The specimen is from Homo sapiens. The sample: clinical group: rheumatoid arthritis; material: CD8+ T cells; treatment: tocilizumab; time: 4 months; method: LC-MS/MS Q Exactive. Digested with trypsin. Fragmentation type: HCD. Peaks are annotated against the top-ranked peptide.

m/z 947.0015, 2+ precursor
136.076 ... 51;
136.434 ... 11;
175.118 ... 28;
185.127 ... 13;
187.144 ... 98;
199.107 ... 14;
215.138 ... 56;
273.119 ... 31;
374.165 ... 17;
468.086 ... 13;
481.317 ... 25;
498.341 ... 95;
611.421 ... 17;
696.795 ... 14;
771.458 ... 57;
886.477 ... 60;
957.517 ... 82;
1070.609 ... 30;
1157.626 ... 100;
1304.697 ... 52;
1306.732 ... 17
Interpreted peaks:
1157.626  y10
187.144  a2
498.341  y4
957.517  y8
886.477  y7
771.458  y6
215.138  b2
1304.697  y11
273.119  TGN internal
1070.609  y9
175.118  y1
481.317  y4-NH3
611.421  y5
374.165  TGNT internal
185.127  LA internal
Candidate: TLTGNTFSLADC[Carbamidomethyl]IPLLR selected as M+1 (strong)
Modified residues: carbamidomethylation on C12; Monoisotopic mass: 1890.9873 Da; Protein match: Huntingtin (HTT, P42858); Protein positions: 796-812; Taxon: Homo sapiens; Measured neutral mass: 1891.988 Da (M+1 peak); Residues the ladder does not order: T1-L2, T3-T6, P14-L16